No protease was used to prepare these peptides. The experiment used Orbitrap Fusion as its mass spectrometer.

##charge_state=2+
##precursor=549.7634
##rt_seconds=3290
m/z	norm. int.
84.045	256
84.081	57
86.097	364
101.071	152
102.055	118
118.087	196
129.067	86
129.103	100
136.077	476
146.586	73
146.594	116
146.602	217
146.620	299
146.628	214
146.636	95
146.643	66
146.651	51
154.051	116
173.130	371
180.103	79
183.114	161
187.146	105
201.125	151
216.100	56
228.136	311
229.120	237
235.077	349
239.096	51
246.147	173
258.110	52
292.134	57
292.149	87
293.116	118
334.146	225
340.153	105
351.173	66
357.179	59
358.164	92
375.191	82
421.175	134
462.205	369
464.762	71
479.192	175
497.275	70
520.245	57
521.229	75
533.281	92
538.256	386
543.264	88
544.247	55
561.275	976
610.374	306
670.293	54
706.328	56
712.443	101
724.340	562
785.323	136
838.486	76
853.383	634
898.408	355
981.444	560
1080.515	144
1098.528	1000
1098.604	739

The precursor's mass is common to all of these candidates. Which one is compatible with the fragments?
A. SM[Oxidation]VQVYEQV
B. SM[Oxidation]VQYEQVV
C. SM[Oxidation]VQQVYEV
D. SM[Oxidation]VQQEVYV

A
b and y ions matched: 11 for A, 5 for B, 5 for C and 5 for D.

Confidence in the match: firm, 99%
Peak assignments: 1098.528 = parent | 561.275 = b5 | 853.383 = b7 | 724.340 = b6 | 981.444 = b8 | 136.077 = imm Y | 538.256 = y4 | 462.205 = b4 | 235.077 = b2 | 228.136 = y2-H2O | 84.045 = imm E-H2O | 229.120 = y2-NH3 | 334.146 = b3 | 118.087 = y1 | 246.147 = y2 | 101.071 = imm Q | 421.175 = internal-YEQ | 293.116 = internal-YE | 102.055 = imm E | 533.281 = a5 | 358.164 = y3-NH3 | 543.264 = b5-H2O | 375.191 = y3 | 521.229 = y4-NH3 | 497.275 = b5-CH4SO | 357.179 = y3-H2O | 520.245 = y4-H2O | 706.328 = b6-H2O | 544.247 = b5-NH3 | 258.110 = internal-EQ